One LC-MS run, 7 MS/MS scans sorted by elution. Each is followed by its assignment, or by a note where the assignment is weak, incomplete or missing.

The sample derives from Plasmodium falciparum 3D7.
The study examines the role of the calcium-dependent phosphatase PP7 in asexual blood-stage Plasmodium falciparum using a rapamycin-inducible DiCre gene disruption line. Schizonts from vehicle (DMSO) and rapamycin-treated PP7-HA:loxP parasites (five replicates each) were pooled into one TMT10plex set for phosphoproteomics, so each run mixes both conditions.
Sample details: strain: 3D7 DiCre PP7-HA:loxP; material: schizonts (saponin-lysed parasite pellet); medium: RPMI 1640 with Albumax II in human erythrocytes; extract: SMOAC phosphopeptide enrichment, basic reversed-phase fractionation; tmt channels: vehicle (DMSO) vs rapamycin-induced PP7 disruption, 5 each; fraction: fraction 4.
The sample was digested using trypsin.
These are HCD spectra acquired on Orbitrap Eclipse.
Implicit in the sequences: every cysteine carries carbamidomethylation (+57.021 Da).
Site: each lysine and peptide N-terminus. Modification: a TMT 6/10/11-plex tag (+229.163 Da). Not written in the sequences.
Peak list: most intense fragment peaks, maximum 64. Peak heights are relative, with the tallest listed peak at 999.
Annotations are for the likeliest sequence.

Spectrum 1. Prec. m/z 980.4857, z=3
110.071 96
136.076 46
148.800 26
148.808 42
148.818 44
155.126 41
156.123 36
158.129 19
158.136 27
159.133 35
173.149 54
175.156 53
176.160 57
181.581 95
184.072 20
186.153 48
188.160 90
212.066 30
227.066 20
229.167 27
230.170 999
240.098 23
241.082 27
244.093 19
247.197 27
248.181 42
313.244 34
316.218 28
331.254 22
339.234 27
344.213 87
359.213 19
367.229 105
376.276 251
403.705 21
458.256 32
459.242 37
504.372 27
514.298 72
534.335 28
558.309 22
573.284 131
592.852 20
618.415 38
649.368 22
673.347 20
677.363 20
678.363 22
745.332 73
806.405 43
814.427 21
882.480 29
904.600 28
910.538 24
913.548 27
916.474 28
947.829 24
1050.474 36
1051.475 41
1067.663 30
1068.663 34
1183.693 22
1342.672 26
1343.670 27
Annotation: 376.276 y1+ +K | 904.600 y4+ +GNK | 1067.663 y5+ +Y | 534.335 y5++ | 649.368 y7++ +DD | 344.213 b1+ +N | 458.256 b2+ +N | 573.284 b3+ +D | 745.332 b5+ +GD | 316.218 a1+ | 136.076 imm Y | 230.170 cleaved tag | 1068.663 y5+ iso1
Plausible peptides:
#1 NNDGDNKS[Phospho]QEDDYGNKK at M+2 (98%)
Modified residues: phosphorylation on S8
Protein's organism: Plasmodium falciparum
Order taken from the database: G4-D5, N6-E10, G14-K16

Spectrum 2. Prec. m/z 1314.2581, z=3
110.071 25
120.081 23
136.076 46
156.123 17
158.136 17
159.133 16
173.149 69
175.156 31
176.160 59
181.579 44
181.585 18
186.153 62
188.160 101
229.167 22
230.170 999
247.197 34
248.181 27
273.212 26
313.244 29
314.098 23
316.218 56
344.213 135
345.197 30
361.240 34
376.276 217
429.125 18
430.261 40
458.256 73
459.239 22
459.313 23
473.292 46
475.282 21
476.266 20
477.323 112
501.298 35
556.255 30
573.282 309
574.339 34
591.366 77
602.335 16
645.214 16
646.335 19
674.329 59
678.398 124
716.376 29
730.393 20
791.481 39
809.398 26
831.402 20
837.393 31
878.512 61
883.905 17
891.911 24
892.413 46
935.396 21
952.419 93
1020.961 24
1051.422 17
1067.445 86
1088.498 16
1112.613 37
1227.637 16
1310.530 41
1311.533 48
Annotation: 376.276 y1+ +K | 477.323 y2+ +T | 591.366 y3+ +N | 678.398 y4+ +S | 791.481 y5+ +L | 878.512 y6+ +S | 1112.613 y8+ +SF | 1227.637 y9+ +D | 344.213 b1+ +N | 458.256 b2+ +N | 573.282 b3+ +D | 674.329 b4+ +T | 837.393 b5+ +Y | 952.419 b6+ +D | 1067.445 b7+ +D | 1310.530 b9+ +QD | 891.911 b11++ +KD | 459.313 y2-H2O+ | 574.339 y3-NH3+ | 556.255 b3-NH3+ | 935.396 b6-NH3+ | 316.218 a1+ | 430.261 a2+ | 646.335 a4+ | 809.398 a5+ | 473.292 internal-DK | 602.335 internal-KDE | 716.376 internal-DQDK | 730.393 internal-KDEQ | 120.081 imm F | 136.076 imm Y | 230.170 cleaved tag | 892.413 b11++ iso1 | 1311.533 b9+ iso1
Plausible peptides:
#1 NNDTYDDQDKDEQY[Phospho]VDTDDSFSLSNTK at M+1 (55%)
#2 NNDTYDDQDKDEQYVDT[Phospho]DDSFSLSNTK at M+1 (40%)
Protein's organism: Plasmodium falciparum

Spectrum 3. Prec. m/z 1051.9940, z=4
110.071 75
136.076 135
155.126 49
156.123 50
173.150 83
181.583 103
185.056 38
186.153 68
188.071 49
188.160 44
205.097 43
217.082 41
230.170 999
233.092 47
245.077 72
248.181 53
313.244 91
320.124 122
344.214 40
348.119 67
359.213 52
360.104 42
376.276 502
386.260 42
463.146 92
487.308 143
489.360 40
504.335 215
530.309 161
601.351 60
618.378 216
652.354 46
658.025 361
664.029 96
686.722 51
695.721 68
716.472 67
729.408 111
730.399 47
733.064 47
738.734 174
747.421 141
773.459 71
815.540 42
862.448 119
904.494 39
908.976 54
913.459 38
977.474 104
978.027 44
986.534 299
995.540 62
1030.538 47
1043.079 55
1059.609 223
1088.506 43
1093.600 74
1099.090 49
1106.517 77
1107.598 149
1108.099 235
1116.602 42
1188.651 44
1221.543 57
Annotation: 376.276 y1+ +K | 504.335 y2+ +Q | 618.378 y3+ +N | 747.421 y4+ +E | 862.448 y5+ +D | 977.474 y6+ +D | 1106.517 y7+ +E | 1221.543 y8+ +D | 359.213 b1+ +E | 716.472 b2+ +K | 815.540 b3+ +V | 1059.609 b5+ +ED | 530.309 b5++ | 1188.651 b6+ +E | 773.459 b7++ +K | 487.308 y2-NH3+ | 601.351 y3-NH3+ | 729.408 y4-H2O+ | 730.399 y4-NH3+ | 1088.506 y7-H2O+ | 986.534 b11-H3PO4++ | 1043.079 b12-H3PO4++ | 1107.598 b13-H3PO4++ | 217.082 internal-ED-CO | 245.077 internal-ED | 360.104 internal-DED | 136.076 imm Y | 230.170 cleaved tag | 1108.099 b13-H3PO4++ iso1
Plausible peptides:
#1 EKVEDEKQS[Phospho]NDIEILDS[Phospho]YDEDDENQK at M+1 (65%)
#2 EKVEDEKQS[Phospho]NDIEILDSY[Phospho]DEDDENQK at M+1 (30%)
Protein's organism: Plasmodium falciparum

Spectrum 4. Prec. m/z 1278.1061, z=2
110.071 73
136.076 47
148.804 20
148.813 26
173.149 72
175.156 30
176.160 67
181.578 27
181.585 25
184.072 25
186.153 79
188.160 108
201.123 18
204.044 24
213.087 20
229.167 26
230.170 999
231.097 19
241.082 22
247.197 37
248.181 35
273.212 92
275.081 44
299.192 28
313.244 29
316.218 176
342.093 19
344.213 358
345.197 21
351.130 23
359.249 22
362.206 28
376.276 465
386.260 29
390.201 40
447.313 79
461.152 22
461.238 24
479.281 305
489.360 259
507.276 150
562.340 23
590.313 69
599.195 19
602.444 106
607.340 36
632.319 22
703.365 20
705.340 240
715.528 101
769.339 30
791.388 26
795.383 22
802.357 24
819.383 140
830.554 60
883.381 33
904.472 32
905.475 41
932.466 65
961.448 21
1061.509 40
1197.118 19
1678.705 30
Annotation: 376.276 y1+ +K | 489.360 y2+ +I | 602.444 y3+ +I | 715.528 y4+ +I | 830.554 y5+ +D | 344.213 b1+ +N | 507.276 b2+ +Y | 769.339 b4+ +M[Oxidation]D | 883.381 b5+ +N | 359.249 y1-NH3+ | 590.313 b3-CH4SO+ | 705.340 b4-CH4SO+ | 819.383 b5-CH4SO+ | 932.466 b6-CH4SO+ | 1061.509 b7-CH4SO+ | 316.218 a1+ | 479.281 a2+ | 213.087 internal-TE-H2O | 231.097 internal-TE | 461.152 internal-TEDD | 136.076 imm Y | 230.170 cleaved tag
Plausible peptides:
#1 NYM[Oxidation]DNLES[Phospho]STEDDIIIK at M+1 (40%)
#2 NYM[Oxidation]DNLESS[Phospho]TEDDIIIK at M+1 (30%)
#3 NYM[Oxidation]DNLESST[Phospho]EDDIIIK at M+1 (25%)
Protein's organism: Plasmodium falciparum

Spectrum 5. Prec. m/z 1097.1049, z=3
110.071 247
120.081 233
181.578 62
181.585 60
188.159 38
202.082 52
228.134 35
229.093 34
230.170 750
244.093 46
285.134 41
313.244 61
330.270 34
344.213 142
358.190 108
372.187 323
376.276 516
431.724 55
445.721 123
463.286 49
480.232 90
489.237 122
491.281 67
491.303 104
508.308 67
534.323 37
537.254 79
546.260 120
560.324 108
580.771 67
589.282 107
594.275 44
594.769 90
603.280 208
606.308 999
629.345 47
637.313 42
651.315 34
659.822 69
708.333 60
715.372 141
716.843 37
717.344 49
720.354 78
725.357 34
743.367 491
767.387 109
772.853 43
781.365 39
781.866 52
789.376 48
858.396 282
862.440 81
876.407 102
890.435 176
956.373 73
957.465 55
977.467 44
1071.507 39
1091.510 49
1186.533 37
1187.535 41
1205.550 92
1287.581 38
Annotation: 376.276 y1+ +K | 491.303 y2+ +D | 344.213 b1+ +N | 491.281 b2+ +F | 606.308 b3+ +D | 743.367 b4+ +H | 372.187 b4++ | 890.435 b5+ +F | 445.721 b5++ | 977.467 b6+ +S | 489.237 b6++ | 1091.510 b7+ +N | 546.260 b7++ | 1205.550 b8+ +N | 603.280 b8++ | 659.822 b9++ +L | 716.843 b10++ +N | 781.365 b11++ +E | 560.324 y3-H3PO4+ | 720.354 y4-H3PO4+ | 589.282 b3-NH3+ | 725.357 b4-H2O+ | 480.232 b6-H2O++ | 537.254 b7-H2O++ | 1187.535 b8-H2O+ | 594.275 b8-H2O++ | 594.769 b8-NH3++ | 651.315 b9-NH3++ | 708.333 b10-NH3++ | 772.853 b11-NH3++ | 463.286 a2+ | 715.372 a4+ | 862.440 a5+ | 202.082 internal-SN | 228.134 internal-NL | 229.093 internal-NN | 244.093 internal-NE | 285.134 internal-HF | 110.071 imm H | 120.081 imm F | 230.170 cleaved tag | 717.344 b10++ iso1 | 781.866 b11++ iso1
Plausible peptides:
#1 NFDHFSNNLNEFTDNVS[Phospho]S[Phospho]CS[Phospho]DK (55%)
#2 NFDHFSNNLNEFT[Phospho]DNVSS[Phospho]CS[Phospho]DK (20%)
#3 NFDHFSNNLNEFT[Phospho]DNVS[Phospho]SCS[Phospho]DK (20%)
Protein's organism: Plasmodium falciparum

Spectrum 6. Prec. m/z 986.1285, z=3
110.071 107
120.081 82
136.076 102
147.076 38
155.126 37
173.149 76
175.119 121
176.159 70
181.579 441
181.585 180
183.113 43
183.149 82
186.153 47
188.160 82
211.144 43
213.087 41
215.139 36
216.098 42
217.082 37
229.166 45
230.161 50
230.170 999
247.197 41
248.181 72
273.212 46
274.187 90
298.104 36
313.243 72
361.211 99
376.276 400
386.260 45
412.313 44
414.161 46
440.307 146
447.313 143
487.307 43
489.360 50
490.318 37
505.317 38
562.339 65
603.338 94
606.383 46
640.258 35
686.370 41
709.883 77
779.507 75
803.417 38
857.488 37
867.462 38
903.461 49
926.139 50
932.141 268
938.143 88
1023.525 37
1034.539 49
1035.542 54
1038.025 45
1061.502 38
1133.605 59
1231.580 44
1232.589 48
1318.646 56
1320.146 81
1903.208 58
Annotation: 175.119 y1+ +R | 274.187 y2+ +V | 361.211 b1+ +M | 603.338 b3+ +LE | 803.417 b5+ +EA | 1061.502 b7+ +EE | 709.883 b8++ +K | 120.081 imm F | 230.170 cleaved tag
Plausible peptides:
#1 MLEEAEEKLSET[Phospho]NEM[Oxidation]FSEVR at M+1 (25%)
#2 MLEEAEEKLSETNEM[Oxidation]FS[Phospho]EVR at M+1 (25%)
#3 MLEEAEEKLS[Phospho]ETNEM[Oxidation]FSEVR at M+1 (20%)

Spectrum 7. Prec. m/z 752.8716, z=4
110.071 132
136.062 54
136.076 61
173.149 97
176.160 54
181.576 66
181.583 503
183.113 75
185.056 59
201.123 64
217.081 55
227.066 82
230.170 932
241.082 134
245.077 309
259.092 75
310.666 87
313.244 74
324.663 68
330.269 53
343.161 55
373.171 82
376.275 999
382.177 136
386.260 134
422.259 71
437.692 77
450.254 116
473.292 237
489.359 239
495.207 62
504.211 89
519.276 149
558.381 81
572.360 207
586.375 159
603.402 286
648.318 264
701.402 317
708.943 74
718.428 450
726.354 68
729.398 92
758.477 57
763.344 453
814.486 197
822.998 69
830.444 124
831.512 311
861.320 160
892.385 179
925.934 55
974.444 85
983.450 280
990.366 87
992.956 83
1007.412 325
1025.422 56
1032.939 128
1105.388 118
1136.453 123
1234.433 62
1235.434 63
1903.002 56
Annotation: 376.275 y1+ +K | 489.359 y2+ +L | 603.402 y3+ +N | 718.428 y4+ +D | 831.512 y5+ +I | 708.943 y8++ +KDI | 758.477 y9++ +V | 822.998 y10++ +E | 450.254 b2+ +GY | 861.320 b5+ +S[Phospho]ED | 990.366 b6+ +E | 1105.388 b7+ +D | 1234.433 b8+ +E | 586.375 y3-NH3+ | 701.402 y4-NH3+ | 814.486 y5-NH3+ | 519.276 b3-H3PO4+ | 648.318 b4-H3PO4+ | 763.344 b5-H3PO4+ | 892.385 b6-H3PO4+ | 1007.412 b7-H3PO4+ | 1136.453 b8-H3PO4+ | 925.934 b12-H3PO4++ | 983.450 b13-H3PO4++ | 422.259 a2+ | 217.081 internal-ED-CO | 227.066 internal-ED-H2O | 241.082 internal-EE-H2O | 245.077 internal-ED | 259.092 internal-EE | 343.161 internal-IDN | 473.292 internal-KD | 572.360 internal-VKD | 136.076 imm Y | 230.170 cleaved tag | 1235.434 b8+ iso1
Plausible peptides:
#1 GYS[Phospho]EDEDEEEVKDIIDNLK at M+1 (99%)
Modified residues: phosphorylation on S3
Protein's organism: Plasmodium falciparum
Order taken from the database: G1-Y2, S3-D5, K12-I14